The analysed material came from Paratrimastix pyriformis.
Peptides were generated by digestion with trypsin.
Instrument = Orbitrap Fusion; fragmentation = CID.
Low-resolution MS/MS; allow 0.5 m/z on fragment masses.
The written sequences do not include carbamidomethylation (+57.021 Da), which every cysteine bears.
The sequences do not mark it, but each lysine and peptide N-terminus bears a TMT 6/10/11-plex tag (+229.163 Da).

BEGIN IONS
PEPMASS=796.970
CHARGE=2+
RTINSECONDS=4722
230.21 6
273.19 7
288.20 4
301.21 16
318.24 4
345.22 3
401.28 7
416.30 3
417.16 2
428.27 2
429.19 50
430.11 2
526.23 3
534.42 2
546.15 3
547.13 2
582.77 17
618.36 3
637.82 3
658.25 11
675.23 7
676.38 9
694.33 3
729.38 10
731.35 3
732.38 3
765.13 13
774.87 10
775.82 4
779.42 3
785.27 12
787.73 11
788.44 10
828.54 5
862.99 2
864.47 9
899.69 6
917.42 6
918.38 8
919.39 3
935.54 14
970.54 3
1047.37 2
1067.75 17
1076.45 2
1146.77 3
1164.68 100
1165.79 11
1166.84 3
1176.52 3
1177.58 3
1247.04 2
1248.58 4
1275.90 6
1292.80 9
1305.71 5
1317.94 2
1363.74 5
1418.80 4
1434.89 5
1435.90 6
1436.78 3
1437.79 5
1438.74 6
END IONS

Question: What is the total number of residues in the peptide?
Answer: 14 residues.

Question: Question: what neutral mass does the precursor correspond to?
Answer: 1591.925 Da. Working: subtract the proton mass 1.00728 from the m/z, then multiply by 2.

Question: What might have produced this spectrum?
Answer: AQPPAAVAPTLATR - 99%

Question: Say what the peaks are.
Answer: [(1164.68, "y12"), (429.19, "b2"), (1067.75, "y11"), (582.77, "y12^2"), (301.21, "b1"), (935.54, "b8"), (1165.79, "y12 isotope"), (658.25, "y6"), (787.73, "prec-H2O^2"), (729.38, "y7"), (676.38, "b5-H2O"), (1292.80, "y13"), (864.47, "b7"), (918.38, "b8-NH3"), (401.28, "a2"), (273.19, "a1"), (899.69, "y9"), (917.42, "b8-H2O"), (828.54, "y8"), (1418.80, "b13"), (919.39, "b8-NH3 isotope"), (526.23, "b3"), (970.54, "y10"), (694.33, "b5"), (1146.77, "y12-H2O"), (430.11, "b2 isotope"), (1317.94, "b12")]

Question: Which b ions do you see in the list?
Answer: b1, b2, b3, b5, b7, b8, b12 and b13.